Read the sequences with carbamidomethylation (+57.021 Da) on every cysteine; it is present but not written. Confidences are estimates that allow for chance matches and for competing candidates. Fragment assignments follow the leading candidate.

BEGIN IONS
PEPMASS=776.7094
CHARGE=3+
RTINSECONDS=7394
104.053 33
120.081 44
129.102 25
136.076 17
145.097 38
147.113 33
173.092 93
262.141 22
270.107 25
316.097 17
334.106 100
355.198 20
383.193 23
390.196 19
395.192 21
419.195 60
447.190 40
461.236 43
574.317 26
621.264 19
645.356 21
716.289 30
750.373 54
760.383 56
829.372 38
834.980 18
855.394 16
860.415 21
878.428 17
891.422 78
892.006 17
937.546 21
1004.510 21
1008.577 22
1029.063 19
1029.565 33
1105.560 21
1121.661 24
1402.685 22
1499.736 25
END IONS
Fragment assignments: y1 at 147.113 | y2 at 262.141 | y3 at 390.196 | y4 at 461.236 | y5 at 574.317 | y6 at 645.356 | y7 at 760.383 | y8 at 891.422 | y9 at 1004.510 | y10 at 1105.560 | y13 at 1402.685 | y14 at 1499.736 | y14²⁺ at 750.373 | b3 at 334.106 | b4 at 447.190 | b7 at 716.289 | b8 at 829.372 | y1-H2O at 129.102 | b3-H2O at 316.097 | a4 at 419.195 | internal PGD at 270.107 | internal DIPG at 383.193 | internal PPAE at 395.192 | immonium M at 104.053
Proposed peptides: {"MSDIPGDLPPAETLMDAIAQDK": "very high, 99%"}
Formula: C99H162N24O36S2; Precursor error: +1.7 ppm; Explained intensity: 66%; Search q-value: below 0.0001; Measured neutral mass: 2327.106 Da; Stretches of unproven order: M1-D3, P5-D7, P10-E12

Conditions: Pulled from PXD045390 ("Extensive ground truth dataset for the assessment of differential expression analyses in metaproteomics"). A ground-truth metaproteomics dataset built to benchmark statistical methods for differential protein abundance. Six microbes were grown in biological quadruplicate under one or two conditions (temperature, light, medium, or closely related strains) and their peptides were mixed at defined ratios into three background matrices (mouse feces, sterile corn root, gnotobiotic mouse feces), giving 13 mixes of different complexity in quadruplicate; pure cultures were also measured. Protease used: trypsin. Instrument = Orbitrap Exploris 480; fragmentation = HCD.